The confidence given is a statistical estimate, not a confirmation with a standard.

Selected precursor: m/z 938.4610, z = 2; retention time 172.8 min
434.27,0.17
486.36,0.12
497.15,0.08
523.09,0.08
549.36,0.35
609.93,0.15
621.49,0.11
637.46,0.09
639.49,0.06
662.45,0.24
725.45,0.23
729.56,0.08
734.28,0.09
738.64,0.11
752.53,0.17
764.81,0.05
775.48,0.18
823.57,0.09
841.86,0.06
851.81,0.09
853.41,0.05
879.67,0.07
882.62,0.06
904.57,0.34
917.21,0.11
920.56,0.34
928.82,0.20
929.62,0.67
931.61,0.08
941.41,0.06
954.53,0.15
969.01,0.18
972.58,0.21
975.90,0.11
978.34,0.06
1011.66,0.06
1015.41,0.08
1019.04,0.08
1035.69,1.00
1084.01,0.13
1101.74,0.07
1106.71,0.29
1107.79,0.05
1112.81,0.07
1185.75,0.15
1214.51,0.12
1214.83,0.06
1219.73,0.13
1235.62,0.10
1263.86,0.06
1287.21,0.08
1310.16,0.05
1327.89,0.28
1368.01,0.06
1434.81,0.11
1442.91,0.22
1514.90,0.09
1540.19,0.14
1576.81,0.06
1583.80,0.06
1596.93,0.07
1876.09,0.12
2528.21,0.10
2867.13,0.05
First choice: LGEGTGAALAMELIDASTR
Posterior probability: 99%
Molecular formula: C78H134N22O29S
Theoretical neutral mass: 1874.9408 Da
Matched intensity: 55%
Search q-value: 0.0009
Protein match: Nicotinate-nucleotide--dimethylbenzimidazole phosphoribosyltransferase (cobT, A0A975GEH6)
Precursor neutral mass: 1874.907 Da
Residues the ladder does not order: L1-G2, G4-A8, A16-R19
Peak labels: 1035.69 is y_9, 929.62 is p-H2O²⁺, 549.36 is y_5, 904.57 is y_8, 1106.71 is y_10, 1327.89 is b_14, 662.45 is y_6, 1442.91 is b_15, 972.58 is b_11, 775.48 is y_7, 434.27 is y_4, 752.53 is b_9-H2O, 954.53 is b_11-H2O, 1219.73 is y_11, 1214.51 is b_13, 823.57 is b_10-H2O, 497.15 is b_6-H2O, 1101.74 is b_12, 1583.80 is b_17-NH3, 639.49 is b_8-H2O, 1576.81 is y_16, 1107.79 is y_10 isotope, 853.41 is y_17²⁺

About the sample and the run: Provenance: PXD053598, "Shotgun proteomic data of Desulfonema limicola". Taxonomy: Desulfonema limicola str. Jadebusen. Recorded for this sample: strain: Jadebusen; material: cells; extract: whole-cell urea/thiourea lysate, tryptic in-solution digest (shotgun). Proteins were digested with trypsin. Instrument = Bruker Daltonics amaZon series. Fragment tolerance: 0.5 m/z.